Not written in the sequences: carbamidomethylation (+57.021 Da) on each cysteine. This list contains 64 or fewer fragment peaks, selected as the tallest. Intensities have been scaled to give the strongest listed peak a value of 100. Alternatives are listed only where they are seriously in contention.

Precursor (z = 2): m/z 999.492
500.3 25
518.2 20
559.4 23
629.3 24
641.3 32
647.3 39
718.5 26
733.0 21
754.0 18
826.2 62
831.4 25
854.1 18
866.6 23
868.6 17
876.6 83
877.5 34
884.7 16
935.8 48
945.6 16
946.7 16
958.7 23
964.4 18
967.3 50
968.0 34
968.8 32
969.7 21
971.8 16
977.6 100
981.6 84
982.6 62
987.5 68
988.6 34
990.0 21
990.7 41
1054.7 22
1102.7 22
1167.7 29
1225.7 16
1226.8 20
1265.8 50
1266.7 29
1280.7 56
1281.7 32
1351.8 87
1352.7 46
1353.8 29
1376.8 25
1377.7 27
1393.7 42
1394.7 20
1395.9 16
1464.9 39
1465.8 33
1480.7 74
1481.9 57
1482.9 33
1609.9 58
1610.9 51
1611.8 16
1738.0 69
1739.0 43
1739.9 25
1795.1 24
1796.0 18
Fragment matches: none made
Peptide matches: none found

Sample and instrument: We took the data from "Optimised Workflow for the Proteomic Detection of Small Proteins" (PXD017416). The sample was sourced from Bacillus subtilis subsp. subtilis str. 168. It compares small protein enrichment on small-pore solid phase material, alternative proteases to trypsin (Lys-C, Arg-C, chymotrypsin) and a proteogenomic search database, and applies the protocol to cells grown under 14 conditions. Sample details: strain: 168 trp+; material: cells (intracellular proteins); extract: Lys-C digest; method: LTQ Orbitrap Elite, CID. Proteins were subjected to digestion with trypsin. How were the ions fragmented? By CID. Fragments were measured at unit resolution, so match them within 0.5 m/z.